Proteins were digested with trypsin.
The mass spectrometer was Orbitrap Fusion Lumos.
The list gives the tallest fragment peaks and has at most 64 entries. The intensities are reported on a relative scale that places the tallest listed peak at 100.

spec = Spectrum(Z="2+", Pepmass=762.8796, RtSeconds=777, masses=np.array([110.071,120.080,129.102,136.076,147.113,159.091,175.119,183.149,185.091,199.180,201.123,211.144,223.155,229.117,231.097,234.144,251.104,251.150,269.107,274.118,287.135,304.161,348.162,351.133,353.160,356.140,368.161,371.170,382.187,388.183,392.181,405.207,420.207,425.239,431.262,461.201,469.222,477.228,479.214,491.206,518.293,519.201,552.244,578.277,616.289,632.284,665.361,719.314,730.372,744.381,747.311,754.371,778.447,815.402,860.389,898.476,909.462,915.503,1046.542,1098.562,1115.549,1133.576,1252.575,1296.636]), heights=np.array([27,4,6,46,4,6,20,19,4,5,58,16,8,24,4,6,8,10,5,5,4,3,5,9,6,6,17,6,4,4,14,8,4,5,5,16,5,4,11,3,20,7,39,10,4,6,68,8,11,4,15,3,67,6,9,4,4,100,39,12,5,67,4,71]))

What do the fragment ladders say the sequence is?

With m/z 762.8796 and charge 2+, the precursor has a neutral mass of 1523.745 Da.

y-ion ladder, read starting at the C-terminus, from H2O plus a proton (19.018):
y1 175.119: +156.101 = R
y2 304.161: +129.042 = E
y3 405.207: +101.046 = T
y4 518.293: +113.086 = L/I
y5 665.361: +147.068 = F
y6 778.447: +113.086 = L/I
y7 915.503: +137.056 = H
y8 1046.542: +131.039 = M
y9 1133.576: +87.034 = S
y10 1296.636: +163.060 = Y
From the last y ion to the whole peptide (MH+): 228.12 = a gap, perhaps D + L/I, or E + V

Start at 1.007 (a proton) and follow the b series from the N-terminus:
b2 229.117: +228.110 = a gap, perhaps D + L/I, or E + V, or M + P
b3 392.181: +163.064 = Y
b4 479.214: +87.033 = S
b6 747.311: +268.097 = a gap, perhaps H + M
b7 860.389: +113.078 = L/I

These singly charged ions give only part of the sequence: {228.110}YSMHLFLTER. Any L could be I.

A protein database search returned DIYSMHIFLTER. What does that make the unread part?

228.110: DI, 228.111 by calculation
The peptide's calculated mass is 1523.744 Da.

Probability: 0.99
Fragment ions: 110.07 (imm(H)) | 120.08 (imm(F)) | 136.08 (imm(Y)) | 175.12 (y1) | 201.12 (a2) | 223.16 (int HI-CO) | 229.12 (b2) | 231.10 (int TE) | 251.10 (int YS) | 251.15 (int HI) | 269.11 (int MH) | 287.14 (y2-NH3) | 304.16 (y2) | 356.14 (int SMH) | 382.19 (int MHI) | 388.18 (y3-NH3) | 392.18 (b3) | 405.21 (y3) | 461.20 (b4-H2O) | 469.22 (int SMHI) | 479.21 (b4) | 518.29 (y4) | 519.20 (int YSMH) | 665.36 (y5) | 719.31 (a6) | 747.31 (b6) | 754.37 (precursor-NH3²⁺) | 778.45 (y6) | 860.39 (b7) | 898.48 (y7-NH3) | 915.50 (y7) | 1046.54 (y8) | 1133.58 (y9) | 1296.64 (y10)